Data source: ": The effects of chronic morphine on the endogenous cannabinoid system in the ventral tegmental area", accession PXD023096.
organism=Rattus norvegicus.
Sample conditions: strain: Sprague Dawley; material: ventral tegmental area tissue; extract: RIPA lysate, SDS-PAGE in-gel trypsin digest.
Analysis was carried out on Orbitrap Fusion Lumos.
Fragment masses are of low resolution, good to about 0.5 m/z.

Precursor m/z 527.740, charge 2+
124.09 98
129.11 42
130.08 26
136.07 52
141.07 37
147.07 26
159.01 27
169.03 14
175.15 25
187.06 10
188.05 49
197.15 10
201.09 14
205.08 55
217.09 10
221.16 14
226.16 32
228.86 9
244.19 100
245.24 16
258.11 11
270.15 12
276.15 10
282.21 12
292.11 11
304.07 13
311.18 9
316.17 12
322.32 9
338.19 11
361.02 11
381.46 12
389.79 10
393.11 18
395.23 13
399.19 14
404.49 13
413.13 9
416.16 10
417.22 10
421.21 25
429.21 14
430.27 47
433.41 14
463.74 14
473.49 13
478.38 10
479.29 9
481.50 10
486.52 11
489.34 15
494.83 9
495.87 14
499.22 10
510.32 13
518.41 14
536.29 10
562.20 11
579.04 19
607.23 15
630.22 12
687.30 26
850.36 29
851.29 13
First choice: GM[+15.9949]YGAEWPK 99%
Chemical formula: C48H67N11O14S
Monoisotopic mass: 1053.4590 Da
Backbone bonds with an ion: 7 of 8
Protein's organism: Rattus norvegicus
Stretches of unproven order: A5-E6
Annotated peaks: [(129.11, "y1-H2O"), (136.07, "immonium Y"), (147.07, "y1"), (159.01, "immonium W"), (187.06, "b2-H2O"), (205.08, "b2"), (226.16, "y2-H2O"), (244.19, "y2"), (430.27, "y3"), (499.22, "y8 2+"), (607.23, "b6-H2O"), (630.22, "y5"), (687.30, "y6"), (850.36, "y7"), (851.29, "y7 isotope")]